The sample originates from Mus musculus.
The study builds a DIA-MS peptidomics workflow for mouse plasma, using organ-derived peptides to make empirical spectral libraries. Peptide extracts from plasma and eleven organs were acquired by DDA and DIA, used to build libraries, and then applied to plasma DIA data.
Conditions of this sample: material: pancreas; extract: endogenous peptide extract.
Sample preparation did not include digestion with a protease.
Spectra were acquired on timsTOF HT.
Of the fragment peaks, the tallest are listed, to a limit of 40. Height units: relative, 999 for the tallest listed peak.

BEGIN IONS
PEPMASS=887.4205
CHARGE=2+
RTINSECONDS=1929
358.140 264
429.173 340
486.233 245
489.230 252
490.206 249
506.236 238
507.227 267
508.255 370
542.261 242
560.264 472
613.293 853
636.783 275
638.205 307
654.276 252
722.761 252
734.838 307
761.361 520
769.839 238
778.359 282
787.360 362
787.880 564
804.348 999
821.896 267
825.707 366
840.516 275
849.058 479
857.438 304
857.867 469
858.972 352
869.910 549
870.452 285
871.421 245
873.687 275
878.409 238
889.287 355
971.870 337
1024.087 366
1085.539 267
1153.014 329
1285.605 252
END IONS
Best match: SISNSAEDPFIAIHADS
Confidence: very strong
Modifications: none
Chemical formula: C76H116N20O29
Monoisotopic mass: 1772.8217 Da
Precursor mass error: +2.7 ppm
Explained intensity: 25%
Bond coverage: 6 of 16
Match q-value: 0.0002
Neutral mass: 1772.826 Da
Fragment matches: {"y4": 429.17, "y5": 542.26, "y6": 613.29, "y12": 1285.61, "y15^2+": 787.36, "b5": 489.23, "b6": 560.26, "y14-H2O^2+": 734.84, "y15-H2O^2+": 778.36, "prec-H2O^2+": 878.41}